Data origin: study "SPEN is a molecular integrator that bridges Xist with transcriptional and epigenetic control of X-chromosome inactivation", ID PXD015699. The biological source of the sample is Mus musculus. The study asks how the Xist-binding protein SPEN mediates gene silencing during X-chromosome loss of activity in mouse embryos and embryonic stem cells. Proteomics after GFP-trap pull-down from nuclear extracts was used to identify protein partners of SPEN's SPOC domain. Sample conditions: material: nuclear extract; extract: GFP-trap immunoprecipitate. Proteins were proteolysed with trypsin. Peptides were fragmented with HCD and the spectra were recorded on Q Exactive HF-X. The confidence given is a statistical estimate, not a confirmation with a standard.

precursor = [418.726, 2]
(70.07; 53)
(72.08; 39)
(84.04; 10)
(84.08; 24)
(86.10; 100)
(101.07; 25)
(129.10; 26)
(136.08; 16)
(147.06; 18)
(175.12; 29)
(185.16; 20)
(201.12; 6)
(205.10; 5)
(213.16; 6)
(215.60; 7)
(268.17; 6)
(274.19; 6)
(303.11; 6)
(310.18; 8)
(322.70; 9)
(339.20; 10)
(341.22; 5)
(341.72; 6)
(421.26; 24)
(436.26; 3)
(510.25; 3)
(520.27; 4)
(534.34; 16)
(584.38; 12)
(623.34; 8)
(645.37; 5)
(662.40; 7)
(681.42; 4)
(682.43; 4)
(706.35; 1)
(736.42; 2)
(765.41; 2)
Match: ACQIFVR (99%)
Modifications: none
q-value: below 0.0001
Protein: Heterogeneous nuclear ribonucleoprotein M (Hnrnpm, Q9D0E1)
Position in protein: 651-657
Measured neutral mass: 835.437 Da
Residues the ladder does not order: none
Labelled peaks: 86.10 = Imm-L/I, 72.08 = Imm-V, 175.12 = y1, 101.07 = Imm-Q, 421.26 = y3, 147.06 = a2, 534.34 = y4, 84.04 = Imm-Q-NH3, 662.40 = y5, 303.11 = b3, 274.19 = y2, 645.37 = y5-NH3, 765.41 = y6